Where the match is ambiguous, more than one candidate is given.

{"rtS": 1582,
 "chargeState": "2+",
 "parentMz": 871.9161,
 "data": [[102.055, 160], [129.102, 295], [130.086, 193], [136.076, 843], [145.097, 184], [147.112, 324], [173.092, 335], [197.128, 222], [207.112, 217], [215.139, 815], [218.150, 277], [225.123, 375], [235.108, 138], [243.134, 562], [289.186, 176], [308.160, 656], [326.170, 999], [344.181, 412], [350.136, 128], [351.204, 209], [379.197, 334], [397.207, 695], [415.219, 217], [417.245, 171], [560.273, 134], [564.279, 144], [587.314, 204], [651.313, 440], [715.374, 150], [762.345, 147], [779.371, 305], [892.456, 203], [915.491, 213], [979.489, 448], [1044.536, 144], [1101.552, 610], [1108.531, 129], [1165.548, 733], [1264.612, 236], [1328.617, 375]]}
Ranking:
1) ELTAYGESLQSM(+15.99)QAAK (0.99)
Modifications: oxidation on M12; Elemental formula: C73H119N19O28S; Theoretical neutral mass: 1741.8193 Da; Precursor mass error: -0.9 ppm; Intensity explained: 90%; Bond coverage: 14 of 15; Protein match: Biogenesis of lysosome-related organelles complex 1 subunit 1 (PCOR1329_LOCUS84060, A0ABN9YE08); Precursor neutral mass: 1741.818 Da
Fragment ions:
b3-H2O	326.170
immonium Y	136.076
a2	215.139
y11	1165.548
b4-H2O	397.207
y11-CH4SO	1101.552
b2	243.134
y9	979.489
y6	651.313
b3	344.181
b2-H2O	225.123
y12	1328.617
int. TA	173.092
y1	147.112
y7	779.371
y1-H2O	129.102
y2	218.150
y12-CH4SO	1264.612
b4	415.219
int. AY-CO	207.112
y9-CH4SO	915.491
y6-CH4SO	587.314
y8	892.456
y1-NH3	130.086
int. TA-CO	145.097
y3	289.186
y4	417.245
a1	102.055
y7-CH4SO	715.374
y7-NH3	762.345
y5	564.279
y10-CH4SO	1044.536
int. AY	235.108
b5-H2O	560.273
y10	1108.531
int. YGE	350.136

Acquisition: The sample is from Prorocentrum donghaiense. Conditions of this sample: material: cells (field phytoplankton); setting: coastal sea, dinoflagellate bloom area; extract: tryptic peptides, high-pH reversed-phase fraction. Enzymatic digestion was performed using trypsin. For these measurements the instrument was Q Exactive HF and fragmentation was done by HCD.